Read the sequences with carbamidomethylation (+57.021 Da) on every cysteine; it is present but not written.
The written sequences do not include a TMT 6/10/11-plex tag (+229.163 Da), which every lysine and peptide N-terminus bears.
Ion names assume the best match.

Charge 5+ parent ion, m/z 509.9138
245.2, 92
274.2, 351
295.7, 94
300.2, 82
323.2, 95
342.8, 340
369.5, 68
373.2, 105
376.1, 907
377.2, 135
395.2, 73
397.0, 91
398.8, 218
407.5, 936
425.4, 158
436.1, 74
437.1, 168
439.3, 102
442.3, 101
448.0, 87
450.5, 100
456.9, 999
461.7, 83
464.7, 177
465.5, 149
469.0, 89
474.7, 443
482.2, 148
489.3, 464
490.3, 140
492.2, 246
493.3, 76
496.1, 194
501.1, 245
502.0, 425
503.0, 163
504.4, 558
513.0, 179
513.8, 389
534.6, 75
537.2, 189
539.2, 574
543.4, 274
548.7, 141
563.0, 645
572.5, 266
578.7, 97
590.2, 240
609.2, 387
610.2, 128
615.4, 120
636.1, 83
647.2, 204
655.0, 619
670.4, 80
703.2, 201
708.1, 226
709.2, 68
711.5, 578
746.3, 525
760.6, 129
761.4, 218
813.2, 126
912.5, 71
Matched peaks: 245.2 [y2^2+], 295.7 [y3^2+], 376.1 [y1], 377.2 [y1 isotope], 442.3 [b2], 464.7 [y6^2+], 489.3 [y2], 490.3 [y2 isotope], 563.0 [y8^2+], 590.2 [y3], 655.0 [b10^2+], 703.2 [y4], 711.5 [b11^2+], 813.2 [b5], 912.5 [b6]
Possible peptides: {"LVNQEVLADPLVPPQLTIK": "99%"}
PTMs: only the fixed ones
Calculated monoisotopic mass: 2544.5297 Da
Cleavages seen: 10 of 18
From protein: NADH-ubiquinone oxidoreductase 75 kDa subunit, mitochondrial (Ndufs1, Q91VD9)
Observed mass: 2544.533 Da
Residues whose order the peaks leave open: L1-V2, N3-E5, L7-P10, V12-P13, P14-Q15

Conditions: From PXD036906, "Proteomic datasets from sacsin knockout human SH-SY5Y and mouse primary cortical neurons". The biological material was derived from Mus musculus. Protease used: trypsin. Acquired with CID fragmentation. Fragment m/z values are accurate only to about 0.5.